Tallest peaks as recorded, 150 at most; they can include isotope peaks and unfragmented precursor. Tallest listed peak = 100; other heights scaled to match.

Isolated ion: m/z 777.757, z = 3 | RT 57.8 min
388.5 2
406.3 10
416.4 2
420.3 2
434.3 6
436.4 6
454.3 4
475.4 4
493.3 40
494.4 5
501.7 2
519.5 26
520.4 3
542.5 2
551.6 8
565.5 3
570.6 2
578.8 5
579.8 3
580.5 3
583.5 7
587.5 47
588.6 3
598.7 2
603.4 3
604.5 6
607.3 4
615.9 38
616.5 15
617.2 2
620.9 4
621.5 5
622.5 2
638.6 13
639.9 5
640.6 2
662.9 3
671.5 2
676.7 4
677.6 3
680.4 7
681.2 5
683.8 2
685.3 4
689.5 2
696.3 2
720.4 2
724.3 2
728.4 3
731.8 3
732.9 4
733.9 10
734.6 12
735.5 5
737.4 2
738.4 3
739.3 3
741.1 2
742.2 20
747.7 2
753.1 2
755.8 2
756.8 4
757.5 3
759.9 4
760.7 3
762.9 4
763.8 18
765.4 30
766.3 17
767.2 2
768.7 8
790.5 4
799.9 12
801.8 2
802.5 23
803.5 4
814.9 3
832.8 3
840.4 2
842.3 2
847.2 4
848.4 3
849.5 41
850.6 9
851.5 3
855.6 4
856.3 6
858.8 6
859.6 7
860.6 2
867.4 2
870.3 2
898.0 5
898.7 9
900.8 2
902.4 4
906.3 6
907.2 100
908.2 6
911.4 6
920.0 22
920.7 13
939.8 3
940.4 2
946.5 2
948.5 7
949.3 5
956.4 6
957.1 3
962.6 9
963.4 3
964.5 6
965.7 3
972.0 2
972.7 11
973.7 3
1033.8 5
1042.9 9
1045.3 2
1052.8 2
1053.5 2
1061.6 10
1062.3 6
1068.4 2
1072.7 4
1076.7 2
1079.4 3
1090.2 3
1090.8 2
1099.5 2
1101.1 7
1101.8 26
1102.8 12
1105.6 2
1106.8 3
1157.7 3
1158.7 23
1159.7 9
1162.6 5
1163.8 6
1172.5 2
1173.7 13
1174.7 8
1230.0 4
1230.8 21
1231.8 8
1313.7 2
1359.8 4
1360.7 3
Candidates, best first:
- IK[Label:13C(6)]GDVPSVGLEGPNIDLQGPEGK[Label:13C(6)] (0.99)
Modified residues: a heavy SILAC label on K2 and a heavy SILAC label on K23
Formula: C89[13C]12H167N27O35
Bonds covered: 16 of 22
Source protein: AHNAK nucleoprotein (Ahnak, E9Q616)
Protein positions: 4988-5010
Precursor neutral mass: 2330.249 Da
Fragment annotation:
  436.4 y4
  493.3 y5
  734.6 y7
  849.5 y8
  962.6 y9
  1076.7 y10
  1173.7 y11
  587.5 y11++
  1230.8 y12
  615.9 y12++
  1359.8 y13
  765.4 y15++
  907.2 y18++
  1042.9 y21++
  420.3 b4
  519.5 b5
  616.5 b6
  802.5 b8
  859.6 b9
  972.7 b10
  1101.8 b11
  1158.7 b12
  742.2 b15++
  799.9 b16++
  920.0 b18++
  1061.6 b21++
  494.4 y5 M+1
  520.4 b5 M+1
  735.5 y7 M+1
  803.5 b8 M+1
  850.6 y8 M+1
  860.6 b9 M+1
  963.4 y9 M+1
  973.7 b10 M+1
  1102.8 b11 M+1
  1159.7 b12 M+1
  1174.7 y11 M+1
  1231.8 y12 M+1
  1360.7 y13 M+1

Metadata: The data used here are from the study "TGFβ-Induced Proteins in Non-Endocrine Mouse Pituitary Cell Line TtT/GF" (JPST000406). Sample origin: Mus musculus. Sample conditions: strain: TtT/GF; material: cultured cells; silac mix: vehicle (light) and SB431542 TGFβ receptor I inhibitor (heavy); fraction: fraction 4. The digesting enzyme was trypsin. Mass spectrometer: LTQ Orbitrap. Fragment tolerance: 0.5 m/z.